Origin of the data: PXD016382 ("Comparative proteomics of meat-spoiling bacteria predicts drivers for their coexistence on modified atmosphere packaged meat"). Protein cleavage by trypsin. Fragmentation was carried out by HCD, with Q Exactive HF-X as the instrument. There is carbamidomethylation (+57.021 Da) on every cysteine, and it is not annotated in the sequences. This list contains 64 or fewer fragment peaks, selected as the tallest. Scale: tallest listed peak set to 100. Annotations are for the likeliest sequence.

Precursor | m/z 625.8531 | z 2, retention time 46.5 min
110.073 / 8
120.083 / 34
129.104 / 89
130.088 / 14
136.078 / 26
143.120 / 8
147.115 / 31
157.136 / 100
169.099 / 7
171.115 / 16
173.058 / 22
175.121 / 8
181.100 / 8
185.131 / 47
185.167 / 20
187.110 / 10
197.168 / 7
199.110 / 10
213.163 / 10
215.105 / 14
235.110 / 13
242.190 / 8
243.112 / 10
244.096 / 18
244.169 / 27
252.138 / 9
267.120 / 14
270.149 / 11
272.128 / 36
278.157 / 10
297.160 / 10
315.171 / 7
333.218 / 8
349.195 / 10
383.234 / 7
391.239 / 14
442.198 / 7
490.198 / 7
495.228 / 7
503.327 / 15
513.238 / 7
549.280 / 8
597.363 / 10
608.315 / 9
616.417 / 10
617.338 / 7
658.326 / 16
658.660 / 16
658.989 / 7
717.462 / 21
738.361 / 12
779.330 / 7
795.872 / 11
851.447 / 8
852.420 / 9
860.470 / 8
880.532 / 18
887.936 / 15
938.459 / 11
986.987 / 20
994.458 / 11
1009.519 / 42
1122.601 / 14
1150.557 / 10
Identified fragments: imm(F) 120.08, y1-18 129.10, y1-17 130.09, y1 147.12, b2 242.19, y2 244.17, b4-17 383.23, y3 391.24, precursor-17^2 617.34, y6 738.36, y7 851.45, b8 860.47, y9 1009.52, y10 1122.60
First choice: KISAIMTDFPK
Match probability: 50%
Not ruled out: KLSAIMTDFPK, 50%
These differ only by I and L, which have the same mass.
Measured neutral mass: 1249.692 Da